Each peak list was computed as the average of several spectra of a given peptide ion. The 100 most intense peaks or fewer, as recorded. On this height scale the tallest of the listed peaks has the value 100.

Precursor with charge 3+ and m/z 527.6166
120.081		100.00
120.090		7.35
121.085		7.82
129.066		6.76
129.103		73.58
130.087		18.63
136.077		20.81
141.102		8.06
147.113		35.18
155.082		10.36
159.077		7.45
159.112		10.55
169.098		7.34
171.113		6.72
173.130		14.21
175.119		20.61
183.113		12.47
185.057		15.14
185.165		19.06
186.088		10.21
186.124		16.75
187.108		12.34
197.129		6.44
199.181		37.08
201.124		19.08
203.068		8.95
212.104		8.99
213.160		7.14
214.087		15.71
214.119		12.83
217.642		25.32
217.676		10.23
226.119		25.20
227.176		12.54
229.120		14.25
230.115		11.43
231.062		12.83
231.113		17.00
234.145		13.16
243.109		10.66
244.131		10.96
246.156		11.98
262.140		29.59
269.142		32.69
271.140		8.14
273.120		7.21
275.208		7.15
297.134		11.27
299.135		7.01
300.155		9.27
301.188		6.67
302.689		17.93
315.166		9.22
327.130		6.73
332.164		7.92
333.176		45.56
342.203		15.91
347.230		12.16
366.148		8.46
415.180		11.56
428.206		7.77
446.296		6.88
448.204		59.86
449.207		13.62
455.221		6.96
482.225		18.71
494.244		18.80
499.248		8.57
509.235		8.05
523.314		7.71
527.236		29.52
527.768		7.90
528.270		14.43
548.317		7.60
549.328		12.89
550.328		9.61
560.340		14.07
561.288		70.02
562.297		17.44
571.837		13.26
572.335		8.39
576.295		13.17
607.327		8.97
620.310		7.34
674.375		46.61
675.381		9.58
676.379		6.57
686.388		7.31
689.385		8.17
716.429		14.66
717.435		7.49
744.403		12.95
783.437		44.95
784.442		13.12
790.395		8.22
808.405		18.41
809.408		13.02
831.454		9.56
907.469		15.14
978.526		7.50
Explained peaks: {"147.113": "y1 +K", "262.140": "y2 +D", "333.176": "y3 +A", "448.204": "y4 +D", "561.288": "y5 +I", "674.375": "y6 +I", "212.104": "b3++ +KFM(+15.99)", "494.244": "b4 +A", "607.327": "b5 +L", "808.405": "b8 +GSG", "907.469": "b9 +V", "129.103": "y1-H2O", "130.087": "y1-NH3", "244.131": "y2-H2O", "315.166": "y3-H2O", "744.403": "b8-CH4SO", "790.395": "b8-H2O", "300.155": "internal-IDA", "332.164": "internal-M(+15.99)AL", "342.203": "internal-IID", "366.148": "internal-FM(+15.99)A", "415.180": "internal-IDAD", "120.081": "immonium F", "121.085": "immonium F isotope", "449.207": "y4 isotope", "562.297": "y5 isotope", "675.381": "y6 isotope", "676.379": "y6 2nd isotope", "809.408": "b8 isotope"}
Possible peptides: {"KFM(+15.99)ALGSGVIIDADK": "99%"}
PTMs: oxidation on M3 | Share of listed intensity explained: 44% | Bond coverage: 10 of 14 | Protein match: Periplasmic serine endoprotease DegP (degP, P0C0V0) | Protein's organism: Escherichia coli | Residues the ladder does not order: K1-M3, G6-G8

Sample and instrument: The sample was taken from Escherichia coli. Fragmented using HCD.